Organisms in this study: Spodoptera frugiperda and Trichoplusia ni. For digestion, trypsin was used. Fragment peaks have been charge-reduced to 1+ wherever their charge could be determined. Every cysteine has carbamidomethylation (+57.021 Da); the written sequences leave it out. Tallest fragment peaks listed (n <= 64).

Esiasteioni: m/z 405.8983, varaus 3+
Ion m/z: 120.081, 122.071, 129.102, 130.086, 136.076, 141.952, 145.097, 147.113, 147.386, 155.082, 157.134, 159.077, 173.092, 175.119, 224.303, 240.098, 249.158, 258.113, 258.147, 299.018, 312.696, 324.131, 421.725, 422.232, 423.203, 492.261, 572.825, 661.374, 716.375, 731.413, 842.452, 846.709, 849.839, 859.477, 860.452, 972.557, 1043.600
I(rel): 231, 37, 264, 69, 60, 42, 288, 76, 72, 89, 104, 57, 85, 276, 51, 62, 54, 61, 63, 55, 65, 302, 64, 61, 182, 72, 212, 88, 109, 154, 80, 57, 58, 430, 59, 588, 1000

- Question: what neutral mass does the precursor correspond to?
  1214.673 Da, where the mass equals 3 times (m/z − 1.00728).

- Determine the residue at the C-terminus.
  The residue is arginine (R).

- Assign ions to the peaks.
  - a2, 145.097
- b2-H2O, 155.082
- b2, 173.092
- y1, 175.119
- y7-NH3++, 421.725
- y10++, 572.825
- y6, 731.413
- y7-NH3, 842.452
- y7, 859.477
- y8, 972.557
- y9, 1043.600

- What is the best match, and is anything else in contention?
  ATALQAESLRR (prob. 0.99)

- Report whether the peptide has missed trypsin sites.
  The sequence shows 1: after R10.